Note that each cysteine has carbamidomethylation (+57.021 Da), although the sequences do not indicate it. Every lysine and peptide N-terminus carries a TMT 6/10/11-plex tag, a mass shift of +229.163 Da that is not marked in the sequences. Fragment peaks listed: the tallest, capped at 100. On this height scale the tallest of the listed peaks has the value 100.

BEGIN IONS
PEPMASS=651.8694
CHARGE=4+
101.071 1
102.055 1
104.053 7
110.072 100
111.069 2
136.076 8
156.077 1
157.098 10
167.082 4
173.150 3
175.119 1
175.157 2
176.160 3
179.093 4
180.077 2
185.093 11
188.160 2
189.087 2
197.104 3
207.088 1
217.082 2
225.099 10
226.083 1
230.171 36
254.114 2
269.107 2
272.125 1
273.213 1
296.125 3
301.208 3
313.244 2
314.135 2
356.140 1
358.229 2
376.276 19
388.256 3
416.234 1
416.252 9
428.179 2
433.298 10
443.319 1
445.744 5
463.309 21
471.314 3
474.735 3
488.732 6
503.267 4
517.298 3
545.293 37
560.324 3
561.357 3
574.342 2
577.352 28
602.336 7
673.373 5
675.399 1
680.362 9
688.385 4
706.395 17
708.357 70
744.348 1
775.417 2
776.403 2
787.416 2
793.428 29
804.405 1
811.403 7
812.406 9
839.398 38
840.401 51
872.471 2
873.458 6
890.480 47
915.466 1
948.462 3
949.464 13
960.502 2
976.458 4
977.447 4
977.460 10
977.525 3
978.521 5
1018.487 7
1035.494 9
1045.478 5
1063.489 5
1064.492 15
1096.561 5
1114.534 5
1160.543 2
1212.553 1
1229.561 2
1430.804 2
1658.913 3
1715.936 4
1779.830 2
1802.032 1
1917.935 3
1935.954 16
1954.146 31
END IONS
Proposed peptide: ADSVANQGTKVEGITNQGK 90%
Formula: C102[13C]12H193N28[15N]3O37; Precursor error: -0.1 ppm; Share of listed intensity explained: 12%; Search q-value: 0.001
Peak identities: 230.17 = tag ion; 376.28 = y1; 433.30 = y2; 602.34 = b4; 673.37 = b5; 503.27 = b3; 1715.94 = b13; 301.21 = b1; 561.36 = y3; 1658.91 = b12; 574.34 = a4; 1430.80 = b10; 787.42 = b6; 416.23 = b2; 273.21 = a1; 675.40 = y4; 102.06 = Imm-E; 915.47 = b7; 101.07 = Imm-Q

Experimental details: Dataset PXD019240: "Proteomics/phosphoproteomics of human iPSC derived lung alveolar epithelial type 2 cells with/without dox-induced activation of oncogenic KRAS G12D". Species sampled: Homo sapiens. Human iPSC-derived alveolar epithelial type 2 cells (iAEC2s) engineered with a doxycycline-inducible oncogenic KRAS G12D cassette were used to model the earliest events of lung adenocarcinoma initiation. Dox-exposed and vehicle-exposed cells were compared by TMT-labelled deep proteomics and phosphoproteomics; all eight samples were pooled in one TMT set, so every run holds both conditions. Conditions of this sample: strain: iPSC line with NKX2-1 GFP and SFTPC tdTomato reporters; material: iPSC-derived alveolar epithelial type 2 cells; genotype: doxycycline-inducible KRAS G12D in AAVS1; extract: whole proteome; tmt mix: doxycycline vs vehicle. Proteins were subjected to digestion with trypsin. Mass spectrometer: Q Exactive HF-X. Where isotope peaks gave a fragment's charge, it was converted to its singly charged m/z.